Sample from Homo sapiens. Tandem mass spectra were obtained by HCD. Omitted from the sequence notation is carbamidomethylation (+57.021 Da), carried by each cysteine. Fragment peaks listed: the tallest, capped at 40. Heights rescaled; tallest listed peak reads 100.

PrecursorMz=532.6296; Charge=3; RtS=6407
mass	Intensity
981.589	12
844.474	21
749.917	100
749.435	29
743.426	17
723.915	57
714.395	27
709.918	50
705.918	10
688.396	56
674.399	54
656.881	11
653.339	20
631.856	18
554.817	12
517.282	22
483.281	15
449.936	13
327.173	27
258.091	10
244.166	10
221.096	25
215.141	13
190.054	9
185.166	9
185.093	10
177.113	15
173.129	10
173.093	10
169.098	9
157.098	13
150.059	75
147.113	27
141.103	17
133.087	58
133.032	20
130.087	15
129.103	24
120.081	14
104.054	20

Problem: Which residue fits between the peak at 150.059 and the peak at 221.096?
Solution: Gap 71.037: alanine (A), residue mass 71.037.

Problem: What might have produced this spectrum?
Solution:
1. PADRVNVTVRPGLAM: 99%

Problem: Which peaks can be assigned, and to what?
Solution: y1 = 150.059 | y2 = 221.096 | y7 = 743.426 | y8 = 844.474 | y12(2+) = 656.881 | y13(2+) = 714.395 | y14(2+) = 749.917 | b2 = 169.098 | b6 = 653.339 | b6(2+) = 327.173 | b10(2+) = 554.817 | b12(2+) = 631.856 | b13(2+) = 688.396 | b14(2+) = 723.915 | a2 = 141.103 | immonium M = 104.054